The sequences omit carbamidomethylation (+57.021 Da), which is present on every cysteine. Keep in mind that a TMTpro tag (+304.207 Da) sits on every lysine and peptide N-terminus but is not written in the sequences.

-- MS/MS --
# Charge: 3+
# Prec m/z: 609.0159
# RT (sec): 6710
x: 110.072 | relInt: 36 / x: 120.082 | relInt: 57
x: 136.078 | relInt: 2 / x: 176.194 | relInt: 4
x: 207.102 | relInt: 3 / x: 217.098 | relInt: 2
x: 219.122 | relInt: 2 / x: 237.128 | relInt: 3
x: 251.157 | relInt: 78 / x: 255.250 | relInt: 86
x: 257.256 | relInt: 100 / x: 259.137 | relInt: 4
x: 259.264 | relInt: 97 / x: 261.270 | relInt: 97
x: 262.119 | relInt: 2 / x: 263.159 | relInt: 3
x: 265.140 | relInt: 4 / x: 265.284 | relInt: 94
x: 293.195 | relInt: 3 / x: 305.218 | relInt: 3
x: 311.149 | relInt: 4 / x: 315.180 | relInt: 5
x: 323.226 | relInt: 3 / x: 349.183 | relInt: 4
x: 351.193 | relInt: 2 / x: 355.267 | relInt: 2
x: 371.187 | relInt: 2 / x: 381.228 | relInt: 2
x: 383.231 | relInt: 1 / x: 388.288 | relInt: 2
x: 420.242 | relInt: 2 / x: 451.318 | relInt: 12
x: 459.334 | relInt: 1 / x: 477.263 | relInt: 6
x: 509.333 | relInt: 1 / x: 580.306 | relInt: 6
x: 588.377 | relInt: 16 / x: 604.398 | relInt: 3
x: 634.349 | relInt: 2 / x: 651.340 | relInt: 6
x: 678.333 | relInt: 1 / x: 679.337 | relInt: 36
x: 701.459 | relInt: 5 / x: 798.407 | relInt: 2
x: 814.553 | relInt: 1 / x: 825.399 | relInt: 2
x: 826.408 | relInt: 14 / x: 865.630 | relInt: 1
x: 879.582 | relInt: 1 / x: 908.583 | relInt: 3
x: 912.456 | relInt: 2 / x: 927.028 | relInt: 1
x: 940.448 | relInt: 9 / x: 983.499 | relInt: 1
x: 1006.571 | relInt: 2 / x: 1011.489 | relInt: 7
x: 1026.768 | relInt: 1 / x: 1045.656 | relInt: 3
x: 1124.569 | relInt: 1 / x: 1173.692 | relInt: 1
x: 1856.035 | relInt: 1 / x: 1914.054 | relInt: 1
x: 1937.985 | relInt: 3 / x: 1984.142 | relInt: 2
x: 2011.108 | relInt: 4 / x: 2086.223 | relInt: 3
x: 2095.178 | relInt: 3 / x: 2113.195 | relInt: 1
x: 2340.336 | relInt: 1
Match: DGMAFNALIHK
Assignment confidence: 99%
Modifications: only the fixed ones
Formula: C70[13C]14H135N17[15N]4O21S
Theoretical neutral mass: 1824.0213 Da
Error: +2.5 ppm
Explained intensity: 25%
Bonds covered: 9 of 10
Precursor neutral mass: 1824.026 Da
Peak assignments: 110.072 H immonium, 120.082 F immonium, 420.242 b1, 451.318 y1, 477.263 b2, 580.306 a3, 588.377 y2, 651.340 a4, 679.337 b4, 701.459 y3, 798.407 a5, 814.553 y4, 826.408 b5, 912.456 a6, 940.448 b6, 1011.489 b7, 1124.569 b8

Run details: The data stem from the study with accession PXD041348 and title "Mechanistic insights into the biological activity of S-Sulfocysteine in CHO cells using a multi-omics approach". Sample organism: Cricetulus griseus. The sample: run type: fraction series; strain: CHO-K1 GS; material: cells; extract: tryptic peptides, high pH reversed-phase fraction; fraction: fraction 4. The digesting enzyme was trypsin. Mass spectrometer: timsTOF Pro.